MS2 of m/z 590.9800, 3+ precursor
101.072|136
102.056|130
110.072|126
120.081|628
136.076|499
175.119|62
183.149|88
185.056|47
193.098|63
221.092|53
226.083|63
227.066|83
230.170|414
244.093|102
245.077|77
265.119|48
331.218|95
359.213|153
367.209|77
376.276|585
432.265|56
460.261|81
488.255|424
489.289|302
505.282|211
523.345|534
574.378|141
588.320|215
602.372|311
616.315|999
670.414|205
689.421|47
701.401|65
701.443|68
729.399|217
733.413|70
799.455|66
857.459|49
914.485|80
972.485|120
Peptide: [TMT6plex]-EEQIQDEFFK[TMT6plex]
ID confidence: 0.90
Formula: C75[13C]8H125N15[15N]2O25
Theoretical neutral mass: 1769.9242 Da
Backbone bonds with an ion: 9 of 9
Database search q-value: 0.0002
From protein: Damage-control phosphatase ARMT1 (Armt1, A6H630)
Protein positions: 173-182
Organism: Mus musculus
Neutral mass: 1769.918 Da
Peak annotations: 101.072 -> imm Q | 102.056 -> imm E | 120.081 -> imm F | 227.066 -> int. DE-H2O | 230.170 -> tag ion | 244.093 -> int. QD | 245.077 -> int. DE | 331.218 -> a_1 | 359.213 -> b_1 | 376.276 -> y_1 | 460.261 -> a_2 | 488.255 -> b_2 | 523.345 -> y_2 | 588.320 -> a_3 | 616.315 -> b_3 | 670.414 -> y_3 | 701.401 -> a_4 | 729.399 -> b_4 | 799.455 -> y_4 | 857.459 -> b_5 | 914.485 -> y_5 | 972.485 -> b_6

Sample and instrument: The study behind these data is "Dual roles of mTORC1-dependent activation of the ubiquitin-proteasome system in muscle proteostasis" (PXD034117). Organism(s): Mus musculus. Proteins were proteolysed with trypsin. The data come from Q Exactive HF.